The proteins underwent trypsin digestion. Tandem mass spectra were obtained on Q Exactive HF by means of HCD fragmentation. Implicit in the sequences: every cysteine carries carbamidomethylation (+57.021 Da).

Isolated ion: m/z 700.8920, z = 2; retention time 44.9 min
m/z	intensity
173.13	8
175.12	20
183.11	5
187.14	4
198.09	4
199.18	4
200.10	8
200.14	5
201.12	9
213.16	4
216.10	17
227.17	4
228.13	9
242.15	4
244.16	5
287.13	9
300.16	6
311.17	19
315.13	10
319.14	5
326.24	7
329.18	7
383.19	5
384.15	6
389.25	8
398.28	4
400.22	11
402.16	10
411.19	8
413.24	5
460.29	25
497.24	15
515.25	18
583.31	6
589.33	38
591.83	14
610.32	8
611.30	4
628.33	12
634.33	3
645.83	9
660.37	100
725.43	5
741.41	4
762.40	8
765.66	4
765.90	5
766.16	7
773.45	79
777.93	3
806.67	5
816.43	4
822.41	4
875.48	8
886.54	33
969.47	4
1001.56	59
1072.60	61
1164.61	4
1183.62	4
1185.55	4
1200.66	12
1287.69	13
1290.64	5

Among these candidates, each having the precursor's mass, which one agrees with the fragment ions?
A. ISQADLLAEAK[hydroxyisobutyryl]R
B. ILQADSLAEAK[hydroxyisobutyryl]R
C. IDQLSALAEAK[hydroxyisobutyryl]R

(A)

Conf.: good
Annotated peaks: 660.37 -> y5, 773.45 -> y6, 1072.60 -> y9, 1001.56 -> y8, 589.33 -> y4, 886.54 -> y7, 460.29 -> y3, 175.12 -> y1, 311.17 -> b3-H2O, 515.25 -> b5, 216.10 -> internal-SQ, 497.24 -> b5-H2O, 591.83 -> y10-H2O²⁺, 1287.69 -> y11, 628.33 -> b6, 1200.66 -> y10, 400.22 -> b4, 402.16 -> internal-SQAD, 315.13 -> internal-QAD, 201.12 -> b2, 287.13 -> internal-SQA, 389.25 -> y2, 610.32 -> b6-H2O, 173.13 -> a2, 200.10 -> internal-QA, 329.18 -> b3, 300.16 -> internal-ADL, 183.11 -> b2-H2O, 383.19 -> b4-NH3, 413.24 -> internal-ADLL, 741.41 -> b7, 198.09 -> internal-SQ-H2O, 227.17 -> internal-LL, 199.18 -> internal-LL-CO, 611.30 -> b6-NH3, 1183.62 -> y10-NH3